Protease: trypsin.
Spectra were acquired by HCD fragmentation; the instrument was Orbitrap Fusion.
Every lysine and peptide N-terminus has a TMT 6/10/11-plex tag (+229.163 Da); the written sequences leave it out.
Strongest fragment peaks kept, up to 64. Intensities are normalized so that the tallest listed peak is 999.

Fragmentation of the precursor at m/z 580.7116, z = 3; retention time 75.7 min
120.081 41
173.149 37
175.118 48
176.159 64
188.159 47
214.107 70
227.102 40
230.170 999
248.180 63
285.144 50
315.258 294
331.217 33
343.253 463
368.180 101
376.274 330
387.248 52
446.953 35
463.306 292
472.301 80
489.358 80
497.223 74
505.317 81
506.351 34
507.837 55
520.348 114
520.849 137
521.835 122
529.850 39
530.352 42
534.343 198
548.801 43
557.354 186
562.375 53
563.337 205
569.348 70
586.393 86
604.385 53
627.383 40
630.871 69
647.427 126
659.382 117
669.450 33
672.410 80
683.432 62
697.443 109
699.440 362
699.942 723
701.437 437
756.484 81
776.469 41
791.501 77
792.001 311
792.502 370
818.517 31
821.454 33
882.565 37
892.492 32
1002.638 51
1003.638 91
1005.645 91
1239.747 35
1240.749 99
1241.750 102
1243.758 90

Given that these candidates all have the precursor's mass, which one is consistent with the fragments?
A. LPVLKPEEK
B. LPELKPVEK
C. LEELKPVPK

Pick B, LPELKPVEK. Matched fragment ions of the b and y series: 4 for A, 10 for B and 5 for C.

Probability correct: 99%
Assignments: 230.170 (tag ion) | 315.258 (a1) | 343.253 (b1) | 376.274 (y1) | 505.317 (y2) | 520.348 (b5(2+)) | 520.849 (y5-H2O(2+)) | 529.850 (y5(2+)) | 530.352 (y5(2+) iso1) | 569.348 (b3) | 586.393 (y6(2+)) | 604.385 (y3) | 683.432 (y4-H2O) | 697.443 (internal PELK) | 699.440 (y8(2+)) | 701.437 (y4)